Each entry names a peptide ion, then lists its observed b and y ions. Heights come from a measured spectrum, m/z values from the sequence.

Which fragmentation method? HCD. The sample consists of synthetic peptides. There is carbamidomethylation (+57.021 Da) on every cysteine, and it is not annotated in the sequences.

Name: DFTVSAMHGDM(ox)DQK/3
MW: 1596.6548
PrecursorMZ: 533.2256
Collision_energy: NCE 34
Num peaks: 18
147.113 558 y1
263.103 875 b2
275.171 706 y2
364.150 275 b3
390.198 59 y3
423.674 524 y7 2+
489.194 220 y8 2+
524.713 252 y9 2+
537.234 351 y4
568.229 999 y10 2+
617.763 459 y11 2+
652.261 127 y5
668.287 530 y12 2+
709.282 960 y6
846.341 825 y7
977.382 293 y8
1048.419 137 y9
1135.451 469 y10

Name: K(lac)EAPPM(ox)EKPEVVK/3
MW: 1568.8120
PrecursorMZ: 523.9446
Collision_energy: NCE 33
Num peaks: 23
147.113 516 y1
173.128 443 y3 2+
246.181 273 y2
298.158 32 b5 2+
330.166 369 b2
345.250 63 y3
401.203 374 b3
488.263 20 y8 2+
498.256 122 b4
536.789 252 y9 2+
571.345 259 y5
585.315 999 y10 2+
595.309 33 b5
613.292 33 b10 2+
620.834 283 y11 2+
662.826 26 b11 2+
685.355 59 y12 2+
699.440 55 y6
742.344 23 b6
828.483 31 y7
871.387 40 b7
975.518 24 y8
1072.571 259 y9

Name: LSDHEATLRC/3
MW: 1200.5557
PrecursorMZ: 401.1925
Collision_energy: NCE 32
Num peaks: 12
179.048 90 y1
201.123 30 b2
335.150 110 y2
443.714 659 y7 2+
448.234 200 y3
501.227 100 y8 2+
544.743 290 y9 2+
549.281 390 y4
582.252 30 b5
620.318 929 y5
749.361 999 y6
886.420 100 y7

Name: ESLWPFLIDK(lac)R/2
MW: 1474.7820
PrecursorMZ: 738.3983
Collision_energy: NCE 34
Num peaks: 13
175.119 64 y1
217.082 78 b2
330.166 91 b3
375.235 318 y2
480.779 39 y7 2+
490.262 54 y3
516.245 49 b4
603.346 61 y4
716.430 99 y5
863.499 106 y6
960.551 999 y7
1146.631 73 y8
1259.715 13 y9

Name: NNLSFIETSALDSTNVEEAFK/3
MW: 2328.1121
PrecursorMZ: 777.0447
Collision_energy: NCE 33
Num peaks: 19
147.113 710 y1
183.113 112 y3 2+
229.093 839 b2
294.181 337 y2
342.177 758 b3
365.218 314 y3
429.209 266 b4
494.261 428 y4
576.278 133 b5
623.304 590 y5
689.362 259 b6
722.372 163 y6
818.404 199 b7
836.415 322 y7
937.463 510 y8
1024.495 607 y9
1139.521 999 y10
1252.606 439 y11
1410.675 158 y13

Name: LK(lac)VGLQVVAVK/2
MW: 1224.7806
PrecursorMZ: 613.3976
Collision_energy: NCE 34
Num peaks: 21
147.113 149 y1
246.181 93 y2
314.207 923 b2
317.218 209 y3
356.224 19 b6 2+
405.758 22 b7 2+
413.276 122 b3
416.287 198 y4
455.292 12 b8 2+
470.297 22 b4
515.355 93 y5
540.345 31 b10 2+
556.856 37 y10 2+
583.381 21 b5
643.414 99 y6
711.440 50 b6
756.498 74 y7
810.508 55 b7
813.519 687 y8
912.588 999 y9
1112.704 65 y10

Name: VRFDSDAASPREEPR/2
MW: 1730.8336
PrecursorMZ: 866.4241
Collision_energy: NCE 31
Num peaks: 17
175.119 130 y1
256.177 72 b2
272.172 999 y2
401.214 130 y3
506.762 43 y9 2+
518.272 637 b4
530.257 72 y4
607.792 116 y11 2+
720.331 753 b6
730.842 188 b13 2+
779.368 203 b14 2+
949.437 72 b9
1012.517 608 y9
1127.544 72 y10
1202.591 101 b11
1214.576 203 y11
1460.676 203 b13

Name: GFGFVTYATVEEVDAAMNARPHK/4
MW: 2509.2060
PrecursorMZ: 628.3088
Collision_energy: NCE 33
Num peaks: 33
147.113 134 y1
205.097 688 b2
262.119 342 b3
284.172 42 y2
381.224 245 y3
409.187 116 b4
427.227 152 y7 2+
462.745 150 y8 2+
498.264 415 y9 2+
508.255 85 b5
537.326 149 y4
555.777 573 y10 2+
605.311 440 y11 2+
608.363 189 y5
609.303 101 b6
669.833 575 y12 2+
722.406 388 y6
734.354 976 y13 2+
772.366 50 b7
783.888 277 y14 2+
834.412 393 y15 2+
843.404 73 b8
853.446 556 y7
869.931 286 y16 2+
924.483 510 y8
944.451 42 b9
951.462 196 y17 2+
995.520 999 y9
1001.986 180 y18 2+
1110.547 545 y10
1209.616 200 y11
1338.658 90 y12
1467.701 130 y13

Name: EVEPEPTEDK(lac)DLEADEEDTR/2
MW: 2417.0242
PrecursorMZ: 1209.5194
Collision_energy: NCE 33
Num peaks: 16
175.119 232 y1
229.118 261 b2
276.167 999 y2
358.161 142 b3
391.194 96 y3
520.236 165 y4
649.279 428 y5
764.306 230 y6
835.343 582 y7
917.895 324 y15 2+
964.385 480 y8
1077.469 496 y9
1192.496 418 y10
1392.613 260 y11
1507.639 176 y12
1834.782 161 y15